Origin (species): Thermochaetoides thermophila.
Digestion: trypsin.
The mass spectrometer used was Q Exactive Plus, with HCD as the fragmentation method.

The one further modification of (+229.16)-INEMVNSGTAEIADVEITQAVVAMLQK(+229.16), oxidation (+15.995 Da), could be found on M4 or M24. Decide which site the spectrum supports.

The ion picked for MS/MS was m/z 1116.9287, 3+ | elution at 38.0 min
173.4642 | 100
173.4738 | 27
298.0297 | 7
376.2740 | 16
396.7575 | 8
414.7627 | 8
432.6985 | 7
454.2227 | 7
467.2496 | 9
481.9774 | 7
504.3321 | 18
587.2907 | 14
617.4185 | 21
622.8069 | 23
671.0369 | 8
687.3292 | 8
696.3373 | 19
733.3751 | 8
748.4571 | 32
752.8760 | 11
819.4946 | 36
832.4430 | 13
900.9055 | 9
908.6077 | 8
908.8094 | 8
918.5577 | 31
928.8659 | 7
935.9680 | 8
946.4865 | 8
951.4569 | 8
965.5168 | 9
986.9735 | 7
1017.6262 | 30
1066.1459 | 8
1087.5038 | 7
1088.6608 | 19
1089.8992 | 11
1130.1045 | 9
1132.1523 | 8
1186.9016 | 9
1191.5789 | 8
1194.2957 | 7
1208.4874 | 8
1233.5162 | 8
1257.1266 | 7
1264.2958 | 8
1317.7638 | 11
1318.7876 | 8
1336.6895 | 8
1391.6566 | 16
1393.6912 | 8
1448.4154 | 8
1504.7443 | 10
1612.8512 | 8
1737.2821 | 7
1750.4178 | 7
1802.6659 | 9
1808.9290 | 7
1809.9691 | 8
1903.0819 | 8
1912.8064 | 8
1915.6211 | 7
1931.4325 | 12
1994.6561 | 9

y4 at 748.4571, y5 at 819.4946 and y6 at 918.5577 will fit M4 but will not fit M24. M4 carries the modification: (+229.16)-INEM(+15.99)VNSGTAEIADVEITQAVVAMLQK(+229.16).

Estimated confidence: 0.99
Fragment assignments:
  376.2740 y1
  504.3321 y2
  617.4185 y3
  733.3751 b4
  748.4571 y4
  819.4946 y5
  832.4430 b5
  918.5577 y6
  946.4865 b6
  1017.6262 y7
  1088.6608 y8
  1130.1045 y19++
  1191.5789 b9
  1317.7638 y10
  1391.6566 b11
  1504.7443 b12